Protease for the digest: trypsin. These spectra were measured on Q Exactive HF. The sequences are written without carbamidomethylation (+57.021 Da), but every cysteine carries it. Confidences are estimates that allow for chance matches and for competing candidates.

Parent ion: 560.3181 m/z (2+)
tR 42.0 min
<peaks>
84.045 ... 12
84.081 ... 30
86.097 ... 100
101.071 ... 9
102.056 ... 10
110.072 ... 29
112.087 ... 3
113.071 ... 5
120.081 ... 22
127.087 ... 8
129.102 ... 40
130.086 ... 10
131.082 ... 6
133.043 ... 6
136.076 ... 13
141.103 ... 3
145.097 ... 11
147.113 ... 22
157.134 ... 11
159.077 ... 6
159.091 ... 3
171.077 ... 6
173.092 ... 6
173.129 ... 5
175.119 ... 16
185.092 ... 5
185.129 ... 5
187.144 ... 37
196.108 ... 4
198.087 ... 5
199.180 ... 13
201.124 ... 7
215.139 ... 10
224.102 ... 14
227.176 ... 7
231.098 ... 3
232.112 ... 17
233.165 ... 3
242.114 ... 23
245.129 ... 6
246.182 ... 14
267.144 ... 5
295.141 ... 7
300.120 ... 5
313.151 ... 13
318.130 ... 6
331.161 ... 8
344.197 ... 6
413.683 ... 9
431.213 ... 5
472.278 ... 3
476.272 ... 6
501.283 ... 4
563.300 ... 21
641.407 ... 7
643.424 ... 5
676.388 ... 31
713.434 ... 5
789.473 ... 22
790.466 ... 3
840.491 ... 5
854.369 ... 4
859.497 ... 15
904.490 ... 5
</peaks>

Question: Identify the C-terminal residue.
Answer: K, that is, lysine.

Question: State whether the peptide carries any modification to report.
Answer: No, none to report.

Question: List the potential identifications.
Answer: GTTAILSTEVK
Certainty: very strong

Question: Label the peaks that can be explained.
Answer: {"147.113": "y1", "246.182": "y2", "476.272": "y4", "563.300": "y5", "676.388": "y6", "789.473": "y7", "159.077": "b2", "331.161": "b4", "129.102": "y1-H2O", "130.086": "y1-NH3", "472.278": "y9-H2O^2", "242.114": "b3-H2O", "313.151": "b4-H2O", "131.082": "a2", "300.120": "int STE-H2O", "318.130": "int STE", "431.213": "int LSTE", "84.045": "immonium E-H2O", "84.081": "immonium K-NH3", "86.097": "immonium L/I", "102.056": "immonium E"}

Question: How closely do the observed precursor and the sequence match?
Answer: With a calculated m/z of 560.3164, the error comes to +3.0 ppm.

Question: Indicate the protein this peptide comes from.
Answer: proteasome endopeptidase complex (DPMN_149697, A0A9D4J2N7), residues 198 to 208.

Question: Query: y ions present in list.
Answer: y1, y2, y4, y5, y6 and y7.

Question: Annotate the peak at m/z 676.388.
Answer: At m/z 676.388 the ion is y6, which denotes the last 6 residues (LSTEVK), charge 1+.